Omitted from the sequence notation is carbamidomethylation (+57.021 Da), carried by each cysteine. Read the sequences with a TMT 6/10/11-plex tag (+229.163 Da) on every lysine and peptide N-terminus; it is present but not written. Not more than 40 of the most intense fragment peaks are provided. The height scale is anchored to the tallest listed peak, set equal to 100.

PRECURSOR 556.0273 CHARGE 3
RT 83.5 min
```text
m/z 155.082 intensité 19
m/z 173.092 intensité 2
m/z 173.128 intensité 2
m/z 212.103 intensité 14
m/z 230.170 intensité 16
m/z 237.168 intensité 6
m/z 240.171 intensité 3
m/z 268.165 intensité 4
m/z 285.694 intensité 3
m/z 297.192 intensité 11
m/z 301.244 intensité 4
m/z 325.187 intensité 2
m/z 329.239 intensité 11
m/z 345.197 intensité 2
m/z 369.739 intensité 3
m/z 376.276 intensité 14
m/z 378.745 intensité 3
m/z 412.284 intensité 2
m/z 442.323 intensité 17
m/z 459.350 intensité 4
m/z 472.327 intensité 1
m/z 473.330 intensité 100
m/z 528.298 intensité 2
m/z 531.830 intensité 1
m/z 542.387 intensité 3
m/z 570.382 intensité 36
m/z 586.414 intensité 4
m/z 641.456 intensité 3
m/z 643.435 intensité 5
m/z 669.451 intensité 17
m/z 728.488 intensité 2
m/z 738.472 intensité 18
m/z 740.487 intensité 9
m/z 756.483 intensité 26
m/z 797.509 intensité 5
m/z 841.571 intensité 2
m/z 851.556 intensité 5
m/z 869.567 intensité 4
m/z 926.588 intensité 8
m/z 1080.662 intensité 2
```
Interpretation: VLQVSIGPGLPK
Estimated probability: 99%
Modified residues: only the fixed ones; Chemical formula: C72[13C]8H138N16[15N]2O19; Explained intensity: 90%; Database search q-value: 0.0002; Observed mass: 1665.060 Da; Order not shown by the fragments: none
Interpreted peaks: 155.082 -> int GP, 212.103 -> int GPG, 230.170 -> intact tag, 237.168 -> y2++, 268.165 -> int IGP, 301.244 -> a1+, 325.187 -> int IGPG, 329.239 -> b1+, 376.276 -> y1+, 442.323 -> b2+, 473.330 -> y2+, 542.387 -> a3+, 570.382 -> b3+, 586.414 -> y3+, 641.456 -> a4+, 643.435 -> y4+, 669.451 -> b4+, 728.488 -> a5+, 738.472 -> b5-H2O+, 740.487 -> y5+, 756.483 -> b5+, 797.509 -> y6+, 841.571 -> a6+, 851.556 -> b6-H2O+, 869.567 -> b6+, 926.588 -> b7+, 1080.662 -> b9+

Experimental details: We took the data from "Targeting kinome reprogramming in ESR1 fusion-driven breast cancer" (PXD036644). Species in the dataset: Homo sapiens and Mus musculus. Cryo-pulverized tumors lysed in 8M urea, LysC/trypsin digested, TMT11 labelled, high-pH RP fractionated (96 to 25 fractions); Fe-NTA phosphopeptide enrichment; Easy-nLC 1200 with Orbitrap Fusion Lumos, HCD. Conditions of this sample: material: patient-derived xenograft tumor; clinical group: ER-positive breast cancer; fraction: 04. Protease: trypsin. How were the ions fragmented? By HCD.